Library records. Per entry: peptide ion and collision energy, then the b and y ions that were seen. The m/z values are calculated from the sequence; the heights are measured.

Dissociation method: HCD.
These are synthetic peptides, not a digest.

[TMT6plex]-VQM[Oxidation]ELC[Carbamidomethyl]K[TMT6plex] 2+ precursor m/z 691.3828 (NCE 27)
- 329.239/100 <b1>
- 376.276/31 <y1>
- 457.297/33 <b2>
- 527.267/8 <y6 2+>
- 536.306/29 <y2>
- 604.333/8 <b3>
- 649.390/27 <y3>
- 733.375/14 <b4>
- 778.433/14 <y4>
- 846.459/5 <b5>
- 925.468/6 <y5>
- 1006.490/4 <b6>
- 1053.527/17 <y6>

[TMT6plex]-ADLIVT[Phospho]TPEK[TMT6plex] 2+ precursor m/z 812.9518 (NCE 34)
- 301.207/19 <b1>
- 376.276/47 <y1>
- 416.234/100 <b2>
- 505.318/5 <y2>
- 529.318/67 <b3>
- 602.371/71 <y3>
- 642.402/72 <b4>
- 703.419/32 <y4>
- 741.471/32 <b5>
- 1209.669/2 <y8>

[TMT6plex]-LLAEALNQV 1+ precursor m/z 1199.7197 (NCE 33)
- 246.145/1 <y2>
- 343.254/39 <b1>
- 360.188/2 <y3>
- 456.338/48 <b2>
- 527.375/43 <b3>
- 656.418/98 <b4>
- 727.455/100 <b5>
- 840.539/55 <b6>
- 954.582/33 <b7>
- 1082.641/18 <b8>

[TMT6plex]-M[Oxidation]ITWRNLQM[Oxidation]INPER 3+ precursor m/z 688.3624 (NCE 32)
- 175.119/100 <y1>
- 377.206/8 <b1>
- 401.214/17 <y3>
- 467.263/9 <b5 2+>
- 490.290/4 <b2>
- 515.257/11 <y4>
- 524.284/5 <b6 2+>
- 580.826/3 <b7 2+>
- 591.337/9 <b3>
- 628.341/11 <y5>
- 644.855/7 <b8 2+>
- 718.373/9 <b9 2+>
- 736.875/19 <y11 2+>
- 774.915/8 <b10 2+>
- 775.377/10 <y6>
- 777.417/5 <b4>
- 787.399/7 <y12 2+>
- 831.937/22 <b11 2+>
- 843.941/10 <y13 2+>
- 880.463/3 <b12 2+>
- 903.435/8 <y7>
- 944.984/22 <b13 2+>
- 1016.519/4 <y8>
- 1130.562/6 <y9>

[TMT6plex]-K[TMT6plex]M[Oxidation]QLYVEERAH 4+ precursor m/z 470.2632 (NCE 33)
- 156.077/56 <y1>
- 227.114/3 <y2>
- 256.632/14 <y4 2+>
- 294.218/5 <b1 2+>
- 321.154/5 <y5 2+>
- 367.735/24 <b2 2+>
- 370.688/8 <y6 2+>
- 383.215/7 <y3>
- 431.765/100 <b3 2+>
- 452.220/2 <y7 2+>
- 488.307/74 <b4 2+>
- 512.258/31 <y4>
- 551.313/13 <b9 3+>
- 569.838/49 <b5 2+>
- 574.992/8 <b10 3+>
- 619.373/10 <b6 2+>
- 641.300/64 <y5>
- 683.894/5 <b7 2+>
- 740.369/41 <y6>
- 748.415/2 <b8 2+>
- 903.432/13 <y7>